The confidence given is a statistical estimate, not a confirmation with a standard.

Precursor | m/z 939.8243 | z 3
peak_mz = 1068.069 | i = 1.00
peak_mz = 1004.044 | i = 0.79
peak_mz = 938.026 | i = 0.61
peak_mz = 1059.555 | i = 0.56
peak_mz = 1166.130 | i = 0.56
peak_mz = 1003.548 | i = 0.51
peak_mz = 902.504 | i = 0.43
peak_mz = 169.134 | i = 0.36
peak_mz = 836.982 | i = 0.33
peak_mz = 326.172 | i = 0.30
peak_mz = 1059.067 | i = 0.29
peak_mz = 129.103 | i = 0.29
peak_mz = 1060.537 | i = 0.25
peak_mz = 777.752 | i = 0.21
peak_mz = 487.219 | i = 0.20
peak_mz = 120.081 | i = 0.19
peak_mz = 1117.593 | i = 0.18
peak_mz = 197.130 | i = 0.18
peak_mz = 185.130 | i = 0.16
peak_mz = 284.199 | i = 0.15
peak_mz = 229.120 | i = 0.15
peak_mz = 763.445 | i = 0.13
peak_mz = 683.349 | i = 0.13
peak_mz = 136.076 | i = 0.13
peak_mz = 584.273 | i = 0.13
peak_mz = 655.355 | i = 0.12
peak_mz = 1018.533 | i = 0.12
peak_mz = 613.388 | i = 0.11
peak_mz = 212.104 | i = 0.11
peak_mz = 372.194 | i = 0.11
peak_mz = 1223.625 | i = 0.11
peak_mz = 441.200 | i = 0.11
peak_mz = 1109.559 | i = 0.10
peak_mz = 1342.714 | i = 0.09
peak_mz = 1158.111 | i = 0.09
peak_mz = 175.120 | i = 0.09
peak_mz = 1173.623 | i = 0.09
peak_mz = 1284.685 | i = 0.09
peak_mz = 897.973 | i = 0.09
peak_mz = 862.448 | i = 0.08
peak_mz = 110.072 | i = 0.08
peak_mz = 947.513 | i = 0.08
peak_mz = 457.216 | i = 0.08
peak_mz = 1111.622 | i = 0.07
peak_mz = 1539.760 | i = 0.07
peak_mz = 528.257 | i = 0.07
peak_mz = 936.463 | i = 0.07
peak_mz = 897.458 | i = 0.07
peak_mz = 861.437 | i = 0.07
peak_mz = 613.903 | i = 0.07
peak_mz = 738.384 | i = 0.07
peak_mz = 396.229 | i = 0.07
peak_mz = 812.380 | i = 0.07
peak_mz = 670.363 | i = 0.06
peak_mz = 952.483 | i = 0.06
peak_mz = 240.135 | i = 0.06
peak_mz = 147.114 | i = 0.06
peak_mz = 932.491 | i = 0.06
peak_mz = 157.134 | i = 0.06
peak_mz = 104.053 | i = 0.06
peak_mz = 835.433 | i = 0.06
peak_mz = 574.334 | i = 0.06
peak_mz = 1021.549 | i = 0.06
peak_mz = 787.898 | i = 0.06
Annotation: 175.120 is y1+ +R, 574.334 is y6+, 613.388 is y12++, 763.445 is y15++ +NAD, 836.982 is y16++ +F, 902.504 is y17++ +M, 938.026 is y18++ +A, 1003.548 is y19++ +M, 1068.069 is y20++ +E, 1117.593 is y21++ +V, 1166.130 is y22++ +P, 1223.625 is y23++ +D, 372.194 is b3+ +(-17.03)-QFL, 487.219 is b4+ +D, 584.273 is b5+ +P, 683.349 is b6+ +V, 812.380 is b7+ +E, 1059.067 is y20-H2O++, 1059.555 is y20-NH3++, 157.134 is internal LA-CO, 169.134 is internal PV-CO, 185.130 is internal LA, 197.130 is internal PV, 229.120 is internal LD, 284.199 is internal VLA, 326.172 is internal LDP, 441.200 is internal DPVE, 457.216 is internal PVEM, 104.053 is immonium M, 120.081 is immonium F, 1004.044 is y19++ M+1
Shortlist: {"(-17.03)-QFLDPVEMAMFNADVIRVLAGTGALR": "90%"}
Modified residues: cyclisation to pyroglutamate on the N-terminus
Molecular formula: C126H201N33O36S2
Theoretical neutral mass: 2816.4353 Da
Error: +5.6 ppm
Bond coverage: 12 of 25
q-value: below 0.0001
Organism: Methanococcus maripaludis
Measured neutral mass: 2816.451 Da
Order not shown by the fragments: Q1-L3, N12-D14, V15-A20, G21-L25

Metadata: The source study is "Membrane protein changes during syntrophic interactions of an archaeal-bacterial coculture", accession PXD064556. Species in the dataset: Nitratidesulfovibrio vulgaris str. Hildenborough and Methanococcus maripaludis S2. The sample: material: whole cells; medium: CCMA medium, anaerobic, 37 °C; time: stationary phase. The protease here was trypsin. Setup: Orbitrap Exploris 480, HCD.